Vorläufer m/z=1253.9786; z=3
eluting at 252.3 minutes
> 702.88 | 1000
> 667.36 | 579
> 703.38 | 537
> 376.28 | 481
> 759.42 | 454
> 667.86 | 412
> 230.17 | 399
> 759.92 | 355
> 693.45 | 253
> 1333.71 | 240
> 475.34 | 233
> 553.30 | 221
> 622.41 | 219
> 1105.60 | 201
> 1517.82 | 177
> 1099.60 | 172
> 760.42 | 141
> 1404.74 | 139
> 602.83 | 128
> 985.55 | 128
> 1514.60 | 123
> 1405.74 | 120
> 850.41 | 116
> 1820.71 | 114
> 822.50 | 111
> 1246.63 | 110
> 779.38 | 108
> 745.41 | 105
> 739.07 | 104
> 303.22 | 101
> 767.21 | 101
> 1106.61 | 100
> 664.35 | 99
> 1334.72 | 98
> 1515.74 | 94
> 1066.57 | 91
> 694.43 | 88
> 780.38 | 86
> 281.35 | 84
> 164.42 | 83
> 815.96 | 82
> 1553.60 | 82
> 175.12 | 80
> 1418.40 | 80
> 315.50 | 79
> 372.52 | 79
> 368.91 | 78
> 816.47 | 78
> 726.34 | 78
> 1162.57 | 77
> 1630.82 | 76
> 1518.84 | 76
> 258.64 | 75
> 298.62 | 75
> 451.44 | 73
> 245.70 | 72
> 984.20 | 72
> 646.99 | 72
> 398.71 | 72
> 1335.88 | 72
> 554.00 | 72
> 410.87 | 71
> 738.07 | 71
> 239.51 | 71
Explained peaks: 175.12 [y1 +R], 451.44 [y3 +M[Oxidation]E], 368.91 [y6++ +VAD], 1333.71 [y12], 667.36 [y12++], 1404.74 [y13 +A], 702.88 [y13++], 1517.82 [y14 +I], 759.42 [y14++], 622.41 [b9++], 850.41 [y16-H2O++], 1553.60 [b26-H2O++], 303.22 [a1], 1334.72 [y12 M+1], 1518.84 [y14 M+1]
Interpretation: [TMT6plex]-TTLGSK[Succinyl]VINSC[Carbamidomethyl]HRQMAEIAVNAVLTVADM[Oxidation]ER
Conf.: outside chance, 30%

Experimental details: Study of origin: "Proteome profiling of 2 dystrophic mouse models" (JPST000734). The biological source of the sample is Mus musculus. Experimental condition: strain: C57BL/6 background; material: tibialis anterior muscle; health: mixed: healthy and Duchenne muscular dystrophy models; time: 16 weeks of age; multiplexed genotypes: wild type, mdx, mdx52 (3 mice each). Cleaved with trypsin. Spectra were recorded on Q Exactive using HCD fragmentation. Fragments were measured at unit resolution, so match them within 0.5 m/z.